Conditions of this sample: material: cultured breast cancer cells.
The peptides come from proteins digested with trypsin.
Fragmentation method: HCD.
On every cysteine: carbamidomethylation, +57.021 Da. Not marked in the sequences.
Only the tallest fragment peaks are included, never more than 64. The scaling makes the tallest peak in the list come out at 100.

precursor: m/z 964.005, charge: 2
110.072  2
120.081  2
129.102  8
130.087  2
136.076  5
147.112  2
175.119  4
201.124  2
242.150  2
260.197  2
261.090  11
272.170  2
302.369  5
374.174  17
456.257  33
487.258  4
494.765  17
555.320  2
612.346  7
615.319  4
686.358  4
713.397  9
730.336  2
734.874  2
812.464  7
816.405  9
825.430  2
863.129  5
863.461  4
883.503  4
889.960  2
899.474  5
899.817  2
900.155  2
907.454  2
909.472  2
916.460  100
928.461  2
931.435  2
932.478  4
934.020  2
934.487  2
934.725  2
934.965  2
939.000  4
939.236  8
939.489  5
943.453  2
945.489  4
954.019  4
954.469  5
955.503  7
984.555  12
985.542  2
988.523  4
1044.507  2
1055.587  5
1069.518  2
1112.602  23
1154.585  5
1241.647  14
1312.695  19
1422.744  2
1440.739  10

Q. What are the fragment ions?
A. 175.119 = y(1)+, 201.124 = int(VT), 242.150 = int(LQ), 261.090 = b(2)+, 272.170 = y(2)+, 374.174 = b(3)+, 456.257 = y(4)+, 487.258 = b(4)+, 555.320 = y(5)+, 612.346 = y(6)+, 615.319 = b(5)+, 686.358 = b(6)+, 713.397 = y(7)+, 812.464 = y(8)+, 883.503 = y(9)+, 889.960 = y(18)-NH3++, 943.453 = b(9)+, 955.503 = precursor-NH3++, 984.555 = y(10)+, 1044.507 = b(10)+, 1055.587 = y(11)+, 1112.602 = y(12)+, 1241.647 = y(13)+, 1312.695 = y(14)+, 1422.744 = y(15)-H2O+, 1440.739 = y(15)+

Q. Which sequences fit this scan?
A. MELLQAEGATAVTGVPSPR (prob. 99%)

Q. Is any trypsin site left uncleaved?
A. No missed cleavages.

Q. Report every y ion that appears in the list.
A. y1, y2, y4, y5, y6, y7, y8, y9, y10, y11, y12, y13, y14 and y15.

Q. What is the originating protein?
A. Myotonin-protein kinase (DMPK, Q09013), residues 524 to 542.

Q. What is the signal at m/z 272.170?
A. It is y(2)+ at m/z 272.170: the last 2 residues (PR), charge 1+.